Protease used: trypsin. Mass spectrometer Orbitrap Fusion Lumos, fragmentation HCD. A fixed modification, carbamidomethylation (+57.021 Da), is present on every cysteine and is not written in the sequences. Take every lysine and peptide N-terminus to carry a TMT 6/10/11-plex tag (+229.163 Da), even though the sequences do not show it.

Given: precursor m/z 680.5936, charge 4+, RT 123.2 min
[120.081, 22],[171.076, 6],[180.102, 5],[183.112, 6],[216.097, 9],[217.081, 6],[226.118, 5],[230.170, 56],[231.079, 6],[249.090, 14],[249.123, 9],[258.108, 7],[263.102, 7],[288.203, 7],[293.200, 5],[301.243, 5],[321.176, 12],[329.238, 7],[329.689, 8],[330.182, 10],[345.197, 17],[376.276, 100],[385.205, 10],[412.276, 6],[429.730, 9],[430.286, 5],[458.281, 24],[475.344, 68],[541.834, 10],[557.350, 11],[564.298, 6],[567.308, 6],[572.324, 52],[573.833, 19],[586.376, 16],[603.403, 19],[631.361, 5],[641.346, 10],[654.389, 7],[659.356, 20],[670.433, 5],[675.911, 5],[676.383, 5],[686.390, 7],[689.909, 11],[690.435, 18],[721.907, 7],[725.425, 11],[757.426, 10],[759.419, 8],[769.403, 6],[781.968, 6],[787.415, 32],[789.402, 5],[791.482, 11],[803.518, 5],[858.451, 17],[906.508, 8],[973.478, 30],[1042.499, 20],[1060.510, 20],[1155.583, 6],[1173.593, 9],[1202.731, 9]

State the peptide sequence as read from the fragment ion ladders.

Taking the precursor at m/z 680.5936 with its charge of 4+, we get a neutral mass of 2718.345 Da.

y series, reading in from the C-terminus, initial value water plus a proton (19.018):
y1 376.276: +357.258 = K(+229.16)
y2 475.344: +99.068 = V
y3 603.403: +128.059 = Q
y4 690.435: +87.032 = S
y5 791.482: +101.047 = T
y6 906.508: +115.026 = D
What remains between the final y ion and the whole peptide (MH+)? 1812.84 = a stretch of undetermined residues

For the b series, read from the N-terminus and start from a proton (1.007):
b1 345.197: +344.190 = D with the terminal +229.16
b2 458.281: +113.084 = L/I
b3 572.324: +114.043 = N
b4 659.356: +87.032 = S
b5 787.415: +128.059 = Q
b6 858.451: +71.036 = A
b7 973.478: +115.027 = D
b8 1060.510: +87.032 = S
b9 1173.593: +113.083 = L/I

Between the cleavages of b 1173.593 and y 906.508, by the precursor mass: 640.26 = a stretch of undetermined residues

Result: DLNSQADSL[640.26]DTSQVK, incomplete where a mass is shown. Leu and Ile weigh the same, so both are written L.

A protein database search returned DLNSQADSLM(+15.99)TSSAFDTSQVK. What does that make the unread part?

Gap 640.26 -> M(+15.99)TSSAF (640.253)
The whole peptide comes to 2718.342 Da, against 2718.345 measured.

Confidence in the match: very strong
Peak assignments:
120.081	immonium F
216.097	internal SQ
217.081	internal DT
230.170	tag ion
231.079	internal M(+15.99)T-18
249.090	internal M(+15.99)T
263.102	internal FD
345.197	b1
376.276	y1
430.286	a2
458.281	b2
475.344	y2
572.324	b3
586.376	y3-17
603.403	y3
631.361	a4
641.346	b4-18
659.356	b4
690.435	y4
759.419	a5
769.403	b5-18
787.415	b5
791.482	y5
858.451	b6
906.508	y6
973.478	b7
1042.499	b8-18
1060.510	b8
1155.583	b9-18
1173.593	b9